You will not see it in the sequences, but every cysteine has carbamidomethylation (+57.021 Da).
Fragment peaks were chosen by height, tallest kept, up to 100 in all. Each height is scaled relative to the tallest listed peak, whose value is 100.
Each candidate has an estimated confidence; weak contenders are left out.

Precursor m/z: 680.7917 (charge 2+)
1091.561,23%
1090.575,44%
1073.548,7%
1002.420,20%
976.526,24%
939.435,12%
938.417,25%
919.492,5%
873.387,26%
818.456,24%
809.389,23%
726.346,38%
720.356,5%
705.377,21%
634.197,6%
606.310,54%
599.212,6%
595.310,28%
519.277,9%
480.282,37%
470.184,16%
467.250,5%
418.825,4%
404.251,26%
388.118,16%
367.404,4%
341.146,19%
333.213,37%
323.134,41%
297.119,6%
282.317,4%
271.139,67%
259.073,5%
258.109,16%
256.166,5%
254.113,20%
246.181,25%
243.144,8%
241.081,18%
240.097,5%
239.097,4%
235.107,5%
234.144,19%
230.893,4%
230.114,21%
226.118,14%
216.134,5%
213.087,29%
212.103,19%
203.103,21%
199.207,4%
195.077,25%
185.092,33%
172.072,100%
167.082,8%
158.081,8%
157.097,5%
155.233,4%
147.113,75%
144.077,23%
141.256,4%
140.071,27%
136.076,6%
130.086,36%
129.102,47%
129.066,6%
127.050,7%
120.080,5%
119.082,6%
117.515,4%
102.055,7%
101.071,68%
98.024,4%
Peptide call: ETQEM[+15.9949]MDFSVK (prob. 0.95)
Modifications: oxidation on M5 | Formula: C56H89N13O22S2 | Bond coverage: 8 of 10 | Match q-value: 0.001 | Residues whose order the peaks leave open: E1-Q3
Fragment assignments:
Q immonium 101.071
a1 102.055
F immonium 120.080
y1-H2O 129.102
y1-NH3 130.086
y1 147.113
a2 203.103
b2-H2O 213.087
y2 246.181
y3 333.213
b3-H2O 341.146
b4-H2O 470.184
y4 480.282
y5 595.310
y6 726.346
y7-CH4SO 809.389
y7 873.387
y8 1002.420

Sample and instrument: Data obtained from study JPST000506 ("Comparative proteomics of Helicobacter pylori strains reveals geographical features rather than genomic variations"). Protein digestion was performed with trypsin.